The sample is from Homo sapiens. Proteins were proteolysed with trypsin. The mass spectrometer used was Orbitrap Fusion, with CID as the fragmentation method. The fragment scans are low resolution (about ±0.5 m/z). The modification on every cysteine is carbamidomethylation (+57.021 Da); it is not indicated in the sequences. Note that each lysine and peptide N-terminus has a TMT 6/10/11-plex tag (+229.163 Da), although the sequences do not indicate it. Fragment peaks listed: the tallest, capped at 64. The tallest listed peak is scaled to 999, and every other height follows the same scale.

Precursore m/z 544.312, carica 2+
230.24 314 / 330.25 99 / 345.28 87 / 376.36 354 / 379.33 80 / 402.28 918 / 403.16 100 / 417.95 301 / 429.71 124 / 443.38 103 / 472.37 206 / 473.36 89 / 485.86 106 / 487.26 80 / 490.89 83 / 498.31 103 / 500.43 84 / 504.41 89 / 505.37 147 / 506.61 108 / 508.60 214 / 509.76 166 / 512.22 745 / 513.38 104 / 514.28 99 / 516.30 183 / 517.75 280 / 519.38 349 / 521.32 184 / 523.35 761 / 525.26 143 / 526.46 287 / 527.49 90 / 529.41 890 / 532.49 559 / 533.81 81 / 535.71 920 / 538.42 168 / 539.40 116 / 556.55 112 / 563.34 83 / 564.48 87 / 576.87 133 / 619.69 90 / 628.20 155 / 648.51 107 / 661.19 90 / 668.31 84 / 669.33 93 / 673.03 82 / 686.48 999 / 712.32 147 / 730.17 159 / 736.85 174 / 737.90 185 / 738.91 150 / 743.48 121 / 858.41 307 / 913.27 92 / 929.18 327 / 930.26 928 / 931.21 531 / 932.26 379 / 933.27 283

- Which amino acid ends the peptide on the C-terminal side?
  That is arginine (R).

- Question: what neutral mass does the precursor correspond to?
  Applying (m/z − 1.00728) × 2 yields 1086.609 Da.

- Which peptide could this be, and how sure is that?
  - GRQDNIR [0.90]

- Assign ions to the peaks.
  - y3, 402.28
- b2, 443.38
- b4, 686.48
- precursor-H2O(2+), 535.71
- y3 M+1, 403.16

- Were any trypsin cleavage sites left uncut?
  Yes, 1; the enzyme did not cut after R2.